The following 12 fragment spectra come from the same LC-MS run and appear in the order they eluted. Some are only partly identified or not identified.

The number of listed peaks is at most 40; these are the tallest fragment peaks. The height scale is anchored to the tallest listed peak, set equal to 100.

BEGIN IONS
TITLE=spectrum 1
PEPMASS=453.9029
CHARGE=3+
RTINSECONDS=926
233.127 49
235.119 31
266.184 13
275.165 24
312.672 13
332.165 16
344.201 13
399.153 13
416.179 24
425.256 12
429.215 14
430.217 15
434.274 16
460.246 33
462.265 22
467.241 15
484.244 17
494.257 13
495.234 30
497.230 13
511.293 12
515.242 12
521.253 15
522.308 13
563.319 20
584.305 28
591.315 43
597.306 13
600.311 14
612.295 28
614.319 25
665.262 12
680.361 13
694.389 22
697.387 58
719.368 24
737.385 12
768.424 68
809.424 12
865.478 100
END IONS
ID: PHPYPALT[-18.0106]PEQK - 30% or PHPYPALTPE[-18.0106]QK - 10%
Positional isomers that this scan does not fully resolve.
Ion assignments (top candidate):
mz,ion
865.478,y8
768.424,y7
697.387,y6
591.315,int. PALT[-18.0106]PE
235.119,b2
495.234,b4
584.305,y5
484.244,y4-17
332.165,b6^2
467.241,a4
429.215,int. PYPA
680.361,y6-17

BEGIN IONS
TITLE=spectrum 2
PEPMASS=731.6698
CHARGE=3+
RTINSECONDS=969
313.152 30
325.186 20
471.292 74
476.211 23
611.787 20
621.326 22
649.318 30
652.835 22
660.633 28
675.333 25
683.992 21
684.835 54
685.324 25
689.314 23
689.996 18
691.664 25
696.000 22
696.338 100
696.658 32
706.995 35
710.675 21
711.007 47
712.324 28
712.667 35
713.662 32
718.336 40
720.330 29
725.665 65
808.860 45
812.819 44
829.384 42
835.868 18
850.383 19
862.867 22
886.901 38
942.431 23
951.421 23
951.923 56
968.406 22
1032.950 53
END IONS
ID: KYEDIC[+57.0215]PSTHNM[+31.9898]DVPNIK - 40%
Ion assignments:
mz,ion
471.292,y4
725.665,precursor-18^3
1032.950,y17^2
829.384,y14^2
886.901,y15^2
649.318,b5
951.421,y16^2
621.326,a5
325.186,int. PNI

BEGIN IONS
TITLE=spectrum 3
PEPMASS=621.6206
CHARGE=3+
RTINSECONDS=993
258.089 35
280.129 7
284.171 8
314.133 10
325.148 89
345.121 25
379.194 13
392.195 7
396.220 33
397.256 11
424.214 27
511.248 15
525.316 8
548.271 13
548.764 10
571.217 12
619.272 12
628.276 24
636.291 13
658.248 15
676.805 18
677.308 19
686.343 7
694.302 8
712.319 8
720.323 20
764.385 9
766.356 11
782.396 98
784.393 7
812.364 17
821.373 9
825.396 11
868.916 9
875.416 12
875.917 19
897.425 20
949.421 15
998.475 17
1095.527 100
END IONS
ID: [-18.0106]-EVNVSPC[+57.0215]PTDPC[+57.0215]QLHK - 75%
Ion assignments:
mz,ion
1095.527,y9
782.396,y6
325.148,b3
258.089,int. PC[+57.0215]
424.214,b4
345.121,int. SPC[+57.0215]
628.276,y10^2
897.425,y7
720.323,y12^2
677.308,y11^2 M+1
676.805,y11^2
998.475,y8
949.421,b9-17
511.248,b5
636.291,int. PC[+57.0215]QLH
548.271,y9^2
619.272,y10-18^2
571.217,int. PC[+57.0215]PTD
397.256,y3
314.133,int. PTD
284.171,y2
525.316,y4

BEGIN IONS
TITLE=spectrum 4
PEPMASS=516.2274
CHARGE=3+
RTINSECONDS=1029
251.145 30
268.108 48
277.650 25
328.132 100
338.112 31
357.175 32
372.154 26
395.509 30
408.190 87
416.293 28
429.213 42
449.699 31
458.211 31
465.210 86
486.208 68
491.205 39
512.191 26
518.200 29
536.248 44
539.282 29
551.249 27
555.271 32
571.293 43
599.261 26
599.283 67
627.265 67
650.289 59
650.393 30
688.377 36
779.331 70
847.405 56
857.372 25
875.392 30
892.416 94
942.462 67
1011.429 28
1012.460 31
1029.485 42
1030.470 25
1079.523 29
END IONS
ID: WAN[-17.0265]YHLENAGC[+57.0215]TK - 70%
Ion assignments:
mz,ion
328.132,b5^2
892.416,y8
408.190,y3
465.210,y4
779.331,y7
650.289,y6
536.248,y5
357.175,int. LEN
338.112,b3-17
875.392,y8-17
518.200,b4
1011.429,b8

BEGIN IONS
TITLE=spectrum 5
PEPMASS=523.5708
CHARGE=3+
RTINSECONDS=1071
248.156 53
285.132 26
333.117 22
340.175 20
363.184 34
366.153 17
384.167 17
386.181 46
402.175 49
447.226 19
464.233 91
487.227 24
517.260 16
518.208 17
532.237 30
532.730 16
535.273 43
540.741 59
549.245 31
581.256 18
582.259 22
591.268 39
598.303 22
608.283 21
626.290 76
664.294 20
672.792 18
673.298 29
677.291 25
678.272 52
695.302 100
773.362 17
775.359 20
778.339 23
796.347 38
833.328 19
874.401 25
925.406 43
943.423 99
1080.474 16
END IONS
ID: [-18.0106]-EIYTHFTC[+57.0215]ATDTK - 75%
Ion assignments:
mz,ion
695.302,y6
943.423,y8
464.233,y4
626.290,b5
540.741,y9^2
248.156,y2
678.272,y6-17
402.175,int. YTH
386.181,int. THF
925.406,y8-18
535.273,y5
591.268,y10^2
796.347,y7
363.184,y3
549.245,int. YTHF
532.237,y9-17^2
673.298,y11^2 M+1
285.132,int. HF
677.291,y6-18
874.401,b7
487.227,int. THFT
778.339,y7-18
582.259,y10-18^2
608.283,b5-18
664.294,y11-17^2
672.792,y11^2
384.167,int. YTH-18
773.362,b6
1080.474,y9
517.260,y5-18

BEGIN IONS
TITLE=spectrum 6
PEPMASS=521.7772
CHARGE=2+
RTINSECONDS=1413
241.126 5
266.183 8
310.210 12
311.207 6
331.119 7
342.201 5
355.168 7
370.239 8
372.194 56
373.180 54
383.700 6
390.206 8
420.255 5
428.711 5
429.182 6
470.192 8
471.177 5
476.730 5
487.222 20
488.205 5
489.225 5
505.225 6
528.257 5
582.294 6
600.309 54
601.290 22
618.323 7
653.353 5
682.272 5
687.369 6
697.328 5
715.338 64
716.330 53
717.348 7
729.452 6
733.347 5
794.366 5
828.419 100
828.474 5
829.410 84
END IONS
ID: no confident match

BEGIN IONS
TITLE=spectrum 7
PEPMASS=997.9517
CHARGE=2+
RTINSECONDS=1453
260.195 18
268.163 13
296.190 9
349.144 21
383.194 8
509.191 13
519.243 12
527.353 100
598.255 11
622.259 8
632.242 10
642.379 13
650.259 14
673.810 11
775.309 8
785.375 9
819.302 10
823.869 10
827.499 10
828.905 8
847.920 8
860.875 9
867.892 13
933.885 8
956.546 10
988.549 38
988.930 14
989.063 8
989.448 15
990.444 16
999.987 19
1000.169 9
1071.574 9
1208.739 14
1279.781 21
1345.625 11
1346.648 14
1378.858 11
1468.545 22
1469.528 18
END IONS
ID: GGFSWDNC[+57.0215]DEGKDPAVIK - 90%
Chemical formula: C86H127N23O30S; Backbone bonds with an ion: 8 of 17; Protein match: Ganglioside GM2 activator (Gm2a, Q60648); Protein's organism: Mus musculus; Specificity: one end was not made by the enzyme
Ion assignments:
mz,ion
527.353,y5
1468.545,b13
349.144,b4
260.195,y2
989.448,precursor-17^2
650.259,b6
988.930,precursor-18^2
268.163,int. PAV
642.379,y6
1345.625,y12
632.242,b6-18
823.869,y14^2
827.499,y8
956.546,y9
1071.574,y10
622.259,a6

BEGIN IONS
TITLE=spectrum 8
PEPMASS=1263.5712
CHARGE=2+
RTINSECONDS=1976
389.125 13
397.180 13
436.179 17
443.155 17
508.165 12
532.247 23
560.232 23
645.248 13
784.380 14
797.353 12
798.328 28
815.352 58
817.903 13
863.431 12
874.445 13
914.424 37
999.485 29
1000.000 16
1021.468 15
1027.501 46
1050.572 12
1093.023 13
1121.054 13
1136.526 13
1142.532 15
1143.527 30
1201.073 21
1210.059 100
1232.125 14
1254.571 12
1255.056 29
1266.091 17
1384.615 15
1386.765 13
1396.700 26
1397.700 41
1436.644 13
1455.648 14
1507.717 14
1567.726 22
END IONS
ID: unidentified

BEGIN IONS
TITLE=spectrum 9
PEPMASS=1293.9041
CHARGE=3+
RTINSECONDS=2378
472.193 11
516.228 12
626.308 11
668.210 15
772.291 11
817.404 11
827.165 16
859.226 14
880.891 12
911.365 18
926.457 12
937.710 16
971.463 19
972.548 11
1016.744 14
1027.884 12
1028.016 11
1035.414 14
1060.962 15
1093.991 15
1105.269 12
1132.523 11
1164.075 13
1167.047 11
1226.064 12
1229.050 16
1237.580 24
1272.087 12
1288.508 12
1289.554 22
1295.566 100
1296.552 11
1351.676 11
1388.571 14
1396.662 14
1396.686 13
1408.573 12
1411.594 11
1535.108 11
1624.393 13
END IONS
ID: RNEALINDIM[+15.9949]EDLDTNQDNQLSFEEC[+57.0215]M[+31.9898]MLMAK - 10% or RNEALINDIM[+15.9949]EDLDTNQDNQLSFEEC[+57.0215]MM[+31.9898]LMAK - 10% or RNEALINDIM[+15.9949]EDLDTNQDNQLSFEEC[+57.0215]MMLM[+31.9898]AK - 10%
Positional isomers that this scan does not fully resolve.
Ion assignments (top candidate):
mz,ion
1060.962,y17^2
926.457,b8
1408.573,y11
1535.108,y25^2

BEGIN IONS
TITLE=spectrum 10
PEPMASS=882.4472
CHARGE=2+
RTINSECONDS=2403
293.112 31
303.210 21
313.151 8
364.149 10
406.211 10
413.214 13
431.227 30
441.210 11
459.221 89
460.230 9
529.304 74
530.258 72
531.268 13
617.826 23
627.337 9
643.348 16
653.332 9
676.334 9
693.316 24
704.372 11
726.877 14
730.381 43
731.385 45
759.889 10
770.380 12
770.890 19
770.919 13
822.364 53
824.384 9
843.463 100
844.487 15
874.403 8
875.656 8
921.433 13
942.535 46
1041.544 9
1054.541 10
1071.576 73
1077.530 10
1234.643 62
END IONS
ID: [-18.0106]-EISFAYEVLSNPEKR - 75%
Ion assignments:
mz,ion
843.463,y7
459.221,b4
529.304,y4
1071.576,y9
530.258,b5
1234.643,y10
822.364,b7
942.535,y8
730.381,y6
293.112,int. YE
431.227,a4
693.316,b6
617.826,y10^2
303.210,y2
643.348,y5
726.877,y12^2
921.433,b8
770.380,y13^2
441.210,b4-18
1054.541,y9-17
364.149,int. AYE
653.332,y11^2

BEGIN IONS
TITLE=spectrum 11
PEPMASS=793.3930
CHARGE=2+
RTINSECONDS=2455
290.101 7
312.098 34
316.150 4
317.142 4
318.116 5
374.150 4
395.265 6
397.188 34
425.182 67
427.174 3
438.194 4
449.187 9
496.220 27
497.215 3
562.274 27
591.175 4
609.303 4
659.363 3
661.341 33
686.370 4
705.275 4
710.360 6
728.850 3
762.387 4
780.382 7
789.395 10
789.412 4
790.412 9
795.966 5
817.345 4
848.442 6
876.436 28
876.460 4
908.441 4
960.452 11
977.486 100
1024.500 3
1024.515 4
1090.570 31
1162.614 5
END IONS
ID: C[+39.9949]APLAITSQVINC[+57.0215]R - 75%
Ion assignments:
mz,ion
977.486,y8
425.182,b4
397.188,a4
312.098,b3
661.341,y5
1090.570,y9
876.436,y7
562.274,y4
496.220,b5
960.452,y8-17
789.395,y6
449.187,y3
395.265,int. PLAI
710.360,b7
318.116,y2-17
609.303,b6
1024.515,b10
686.370,y12^2
317.142,int. TSQ

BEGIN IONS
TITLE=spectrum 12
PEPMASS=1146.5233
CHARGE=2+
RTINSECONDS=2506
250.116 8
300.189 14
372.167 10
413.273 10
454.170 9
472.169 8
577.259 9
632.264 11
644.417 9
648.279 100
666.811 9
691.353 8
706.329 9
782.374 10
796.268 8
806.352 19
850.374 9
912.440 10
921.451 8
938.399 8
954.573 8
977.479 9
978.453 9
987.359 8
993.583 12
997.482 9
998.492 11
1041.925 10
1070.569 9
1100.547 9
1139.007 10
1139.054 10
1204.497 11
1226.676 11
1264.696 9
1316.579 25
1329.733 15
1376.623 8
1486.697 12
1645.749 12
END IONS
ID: NYLDAQYYGDIGIGTPPQC[+57.0215]F - 75%
Ion assignments:
mz,ion
648.279,y5
1316.579,b11
806.352,y7
1486.697,b13
454.170,y3
577.259,b5
850.374,b7-18
250.116,a2

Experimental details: Taxon: Mus musculus. The study asks how macrophage metabolism and proteome are reprogrammed in two mouse models of beta-globin disorders: Berkeley sickle cell mice (Berk-ss) and beta-thalassemia mice (Hbbth3/+). Both are compared with background C57BL6/J mice. Spleen macrophages, liver macrophages and peripheral blood mononuclear cells were profiled by metabolomics and proteomics. Conditions of this sample: material: spleen macrophages; health: beta-thalassemia; genotype: Hbbth3/+ (heterozygous beta1/beta2 globin deletion). Digested with trypsin. MS used: timsTOF Pro 2.